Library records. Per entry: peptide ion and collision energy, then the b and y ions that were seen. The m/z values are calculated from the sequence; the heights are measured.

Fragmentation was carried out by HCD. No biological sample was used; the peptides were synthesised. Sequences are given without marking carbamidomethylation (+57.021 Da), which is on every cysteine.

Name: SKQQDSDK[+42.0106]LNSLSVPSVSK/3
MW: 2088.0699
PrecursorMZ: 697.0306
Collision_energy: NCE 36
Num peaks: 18
147.113 7 y1
216.134 14 b2
234.145 17 y2
333.213 8 y3
344.193 9 b3
420.245 6 y4
472.251 2 b4
517.298 100 y5
587.278 9 b5
616.366 13 y6
637.305 3 b11++
703.398 29 y7
789.337 11 b7
816.483 9 y8
903.515 11 y9
959.443 12 b8
1017.557 9 y10
1072.527 5 b9

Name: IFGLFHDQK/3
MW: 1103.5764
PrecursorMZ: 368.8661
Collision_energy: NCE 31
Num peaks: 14
147.113 39 y1
261.160 10 b2
264.132 14 y4++
275.171 64 y2
318.181 29 b3
337.666 31 y5++
390.198 62 y3
394.208 13 y6++
422.719 29 y7++
496.253 8 y8++
527.257 100 y4
674.326 85 y5
787.410 14 y6
844.431 49 y7

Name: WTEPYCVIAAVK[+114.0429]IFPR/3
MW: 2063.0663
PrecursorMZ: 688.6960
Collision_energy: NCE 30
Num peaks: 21
175.119 12 y1
272.172 51 y2
288.134 24 b2
387.735 18 y5++
417.177 5 b3
419.240 38 y3
437.269 18 y6++
472.787 9 y7++
508.306 10 y8++
532.324 52 y4
774.462 58 y5
824.456 49 y13++
837.324 8 b6
873.531 39 y6
888.977 13 y14++
936.392 23 b7
944.568 58 y7
1015.605 100 y8
1128.689 54 y9
1227.757 14 y10
1387.788 8 y11